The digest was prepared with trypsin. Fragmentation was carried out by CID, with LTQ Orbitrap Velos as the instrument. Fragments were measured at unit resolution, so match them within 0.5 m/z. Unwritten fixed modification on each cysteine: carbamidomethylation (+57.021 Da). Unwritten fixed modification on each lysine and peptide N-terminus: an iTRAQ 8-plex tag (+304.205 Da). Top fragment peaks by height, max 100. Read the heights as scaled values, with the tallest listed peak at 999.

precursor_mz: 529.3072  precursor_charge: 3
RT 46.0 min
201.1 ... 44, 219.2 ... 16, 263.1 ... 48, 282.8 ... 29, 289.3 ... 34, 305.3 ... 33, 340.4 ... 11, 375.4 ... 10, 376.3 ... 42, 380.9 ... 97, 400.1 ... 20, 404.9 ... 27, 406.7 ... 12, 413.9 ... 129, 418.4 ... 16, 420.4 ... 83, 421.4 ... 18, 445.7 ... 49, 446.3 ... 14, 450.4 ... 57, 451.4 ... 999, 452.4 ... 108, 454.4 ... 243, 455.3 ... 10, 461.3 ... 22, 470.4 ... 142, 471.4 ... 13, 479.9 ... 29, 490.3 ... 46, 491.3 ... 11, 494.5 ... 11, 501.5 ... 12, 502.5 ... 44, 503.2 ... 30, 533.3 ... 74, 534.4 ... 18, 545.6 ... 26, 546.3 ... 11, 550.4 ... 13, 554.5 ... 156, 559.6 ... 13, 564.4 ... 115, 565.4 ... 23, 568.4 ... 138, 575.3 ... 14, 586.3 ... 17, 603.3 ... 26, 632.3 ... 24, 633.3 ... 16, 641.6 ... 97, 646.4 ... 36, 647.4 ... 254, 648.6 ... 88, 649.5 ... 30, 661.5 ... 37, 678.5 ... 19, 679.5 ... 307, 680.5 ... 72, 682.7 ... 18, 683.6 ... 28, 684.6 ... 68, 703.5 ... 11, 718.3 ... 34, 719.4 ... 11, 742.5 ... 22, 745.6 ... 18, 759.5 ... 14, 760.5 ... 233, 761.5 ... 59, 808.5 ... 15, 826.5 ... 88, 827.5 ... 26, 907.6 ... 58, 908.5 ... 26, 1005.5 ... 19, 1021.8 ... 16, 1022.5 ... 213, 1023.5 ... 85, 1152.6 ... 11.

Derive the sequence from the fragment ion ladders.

For the precursor at m/z 529.3072 in charge state 3+, the neutral mass is 1584.900 Da.

y series, read from the C-terminus, beginning at water plus a proton (19.018):
y1 451.4: +432.4 = K(+304.21)
y2 564.4: +113.0 = L/I
y3 679.5: +115.1 = D
y4 826.5: +147.0 = a mass that would fit F, or M(+15.99)
Final y -> MH+: 759.4 = a gap (residues unknown)

Reading the b ions from the N-terminus, with a proton (1.007) as the start:
b1 420.4: +419.4 = D with the terminal +304.21
b2 533.3: +112.9 = L/I
b3 647.4: +114.1 = N
b4 760.5: +113.1 = L/I
b5 907.6: +147.1 = a mass that would fit F, or M(+15.99)
b6 1022.5: +114.9 = D
Beyond the last b ion, up to the whole peptide (MH+, less water): 545.4 = a gap that could be K(+304.21) + L/I

Sequence with mass gaps: DLNL[gap 147.1]DLK. L stands for leucine or isoleucine, which have the same mass.

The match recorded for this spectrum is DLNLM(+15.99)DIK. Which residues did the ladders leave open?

- M(+15.99): calculated 147.035, observed 147.1
Calculated mass 1584.901 Da; observed 1584.900 Da.

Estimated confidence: firm, 99%
Peak annotations:
451.4,y(1)
679.5,y(3)
647.4,b(3)
454.4,b(5)(2+)
760.5,b(4)
1022.5,b(6)
470.4,y(5)(2+)
568.4,b(7)(2+)
413.9,y(4)(2+)
564.4,y(2)
452.4,y(1)+i
380.9,b(4)(2+)
648.6,b(3)+i
826.5,y(4)
1023.5,b(6)+i
420.4,b(1)
533.3,b(2)
680.5,y(3)+i
761.5,b(4)+i
907.6,b(5)
661.5,y(3)-H2O
282.8,y(2)(2+)
404.9,y(4)-H2O(2+)
908.5,b(5)+i
827.5,y(4)+i
565.4,y(2)+i
742.5,b(4)-H2O
534.4,b(2)+i
421.4,b(1)+i